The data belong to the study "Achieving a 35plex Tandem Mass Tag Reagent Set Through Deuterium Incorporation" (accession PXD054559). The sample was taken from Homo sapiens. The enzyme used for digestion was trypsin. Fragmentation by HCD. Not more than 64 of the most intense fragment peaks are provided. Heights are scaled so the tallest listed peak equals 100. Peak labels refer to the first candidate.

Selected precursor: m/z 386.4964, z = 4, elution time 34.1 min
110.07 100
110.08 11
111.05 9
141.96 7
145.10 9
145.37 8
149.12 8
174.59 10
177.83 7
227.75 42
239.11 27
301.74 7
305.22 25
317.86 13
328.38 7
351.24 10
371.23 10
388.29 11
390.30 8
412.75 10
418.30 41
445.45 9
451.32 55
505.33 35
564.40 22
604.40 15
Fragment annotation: y1+ +K(tmtpro) 451.32, y2+ +L 564.40, y3++ +H 351.24, b1+ +(tmtpro)-L 418.30, b2+ +S 505.33, b3+ +V 604.40, b4++ +H 371.23, b5-H2O++ 412.75, a1+ 390.30, internal HT 239.11, immonium H 110.07, tag ion 305.22
What it could be:
1. (tmtpro)-LSVHTHLK(tmtpro), 99%
Modified residues: a TMTpro tag on the N-terminus and a TMTpro tag on K8
Molecular formula: C58[13C]14H121N15[15N]4O17
Calculated mass: 1541.9539 Da
Error: +1.7 ppm
Explained intensity: 70%
Backbone bonds with an ion: 7 of 7
Observed mass: 1541.956 Da
Residues whose order the peaks leave open: none